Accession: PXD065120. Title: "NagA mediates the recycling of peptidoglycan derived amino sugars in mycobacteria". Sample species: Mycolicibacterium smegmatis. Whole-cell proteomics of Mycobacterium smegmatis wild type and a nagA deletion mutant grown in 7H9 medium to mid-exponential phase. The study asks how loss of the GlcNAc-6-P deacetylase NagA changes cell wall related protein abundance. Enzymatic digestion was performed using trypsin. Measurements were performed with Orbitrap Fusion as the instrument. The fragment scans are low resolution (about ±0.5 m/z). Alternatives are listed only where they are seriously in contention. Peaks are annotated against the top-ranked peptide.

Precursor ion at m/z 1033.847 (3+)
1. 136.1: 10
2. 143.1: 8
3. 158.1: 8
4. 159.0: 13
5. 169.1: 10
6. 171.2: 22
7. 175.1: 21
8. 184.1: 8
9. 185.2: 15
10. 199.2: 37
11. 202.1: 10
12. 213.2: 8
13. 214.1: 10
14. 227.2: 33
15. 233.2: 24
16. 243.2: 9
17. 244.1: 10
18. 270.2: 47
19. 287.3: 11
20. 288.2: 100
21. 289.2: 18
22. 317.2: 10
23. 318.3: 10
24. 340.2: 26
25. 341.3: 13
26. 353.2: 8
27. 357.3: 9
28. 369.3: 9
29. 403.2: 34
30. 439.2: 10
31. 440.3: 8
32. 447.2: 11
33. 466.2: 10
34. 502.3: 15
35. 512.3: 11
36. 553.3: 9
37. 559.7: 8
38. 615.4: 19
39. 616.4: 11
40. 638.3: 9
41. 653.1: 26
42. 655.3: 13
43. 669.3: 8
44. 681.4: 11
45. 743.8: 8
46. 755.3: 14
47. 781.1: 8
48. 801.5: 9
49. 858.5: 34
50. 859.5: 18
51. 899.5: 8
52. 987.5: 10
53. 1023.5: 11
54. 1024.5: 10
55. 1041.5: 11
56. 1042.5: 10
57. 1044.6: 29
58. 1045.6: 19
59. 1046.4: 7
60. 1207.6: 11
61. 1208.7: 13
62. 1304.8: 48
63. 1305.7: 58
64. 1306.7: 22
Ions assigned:
175.1,y1 +R
288.2,y2 +L
403.2,y3 +D
502.3,y4 +V
615.4,y5 +L
801.5,y6 +W
858.5,y7 +G
987.5,y8 +E
1044.6,y9 +G
1207.6,y10 +Y
1304.8,y11 +P
653.1,y11^2
199.2,b2 +VV
270.2,b3 +A
369.3,b4 +V
655.3,b7 +NGD
1041.5,b11
158.1,y1-NH3
466.2,b5-NH3
638.3,b7-NH3
1023.5,b11-H2O
171.2,a2
136.1,Y immonium
159.0,W immonium
859.5,y7+i
1045.6,y9+i
Interpretation: VVAVNGDLEGSPELVNSDPYGEGWLVDLR (0.99)
Mods: none | Formula: C137H211N35O47 | Bond coverage: 16 of 28 | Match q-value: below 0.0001 | Protein: Glycine cleavage system H protein (gcvH, A0QYG3) | Position in protein: 78-106 | Species: Mycolicibacterium smegmatis